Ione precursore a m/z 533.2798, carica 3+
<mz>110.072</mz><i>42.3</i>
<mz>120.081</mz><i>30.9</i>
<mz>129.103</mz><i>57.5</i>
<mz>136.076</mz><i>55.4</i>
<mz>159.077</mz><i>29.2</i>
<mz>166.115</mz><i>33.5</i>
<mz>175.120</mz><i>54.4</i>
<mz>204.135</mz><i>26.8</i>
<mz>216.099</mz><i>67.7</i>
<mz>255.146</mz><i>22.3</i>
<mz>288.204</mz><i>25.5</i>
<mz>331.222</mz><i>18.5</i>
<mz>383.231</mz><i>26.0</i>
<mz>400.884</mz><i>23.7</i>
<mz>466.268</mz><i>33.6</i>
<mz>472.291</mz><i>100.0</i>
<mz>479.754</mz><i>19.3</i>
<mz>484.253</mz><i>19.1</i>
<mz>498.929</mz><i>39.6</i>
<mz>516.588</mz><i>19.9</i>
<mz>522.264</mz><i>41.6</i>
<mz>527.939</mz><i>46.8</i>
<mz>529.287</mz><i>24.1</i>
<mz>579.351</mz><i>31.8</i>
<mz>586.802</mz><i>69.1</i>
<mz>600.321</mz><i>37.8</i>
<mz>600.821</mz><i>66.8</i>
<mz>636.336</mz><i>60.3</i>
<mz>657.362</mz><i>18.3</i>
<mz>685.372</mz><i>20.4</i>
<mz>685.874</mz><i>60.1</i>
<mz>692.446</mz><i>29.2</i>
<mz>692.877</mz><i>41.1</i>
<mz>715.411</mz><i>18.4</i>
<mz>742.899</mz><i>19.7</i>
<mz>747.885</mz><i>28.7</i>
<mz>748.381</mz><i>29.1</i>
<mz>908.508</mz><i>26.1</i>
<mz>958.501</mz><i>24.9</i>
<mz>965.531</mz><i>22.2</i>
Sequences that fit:
  NNGLHVELQFDRR (0.90)
Modified residues: none; Precursor error: +3.4 ppm; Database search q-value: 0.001; Protein match: Malate synthase G (glcB, Q72E78); Position in protein: 238-250; Taxon: Nitratidesulfovibrio vulgaris; Residues the ladder does not order: G3-L4, H5-D11
Peak labels: 110.072: imm(H), 120.081: imm(F), 166.115: y2^2, 175.120: y1, 331.222: y2, 600.321: y9^2, 685.372: y11^2

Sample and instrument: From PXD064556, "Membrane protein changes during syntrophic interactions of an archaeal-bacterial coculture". The study covers Nitratidesulfovibrio vulgaris str. Hildenborough and Methanococcus maripaludis S2. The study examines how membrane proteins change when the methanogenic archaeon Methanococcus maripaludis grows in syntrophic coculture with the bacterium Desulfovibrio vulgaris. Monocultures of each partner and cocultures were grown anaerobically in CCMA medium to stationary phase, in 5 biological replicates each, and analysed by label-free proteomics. The digestion used trypsin. The mass spectrometer used was Orbitrap Exploris 480, with HCD as the fragmentation method.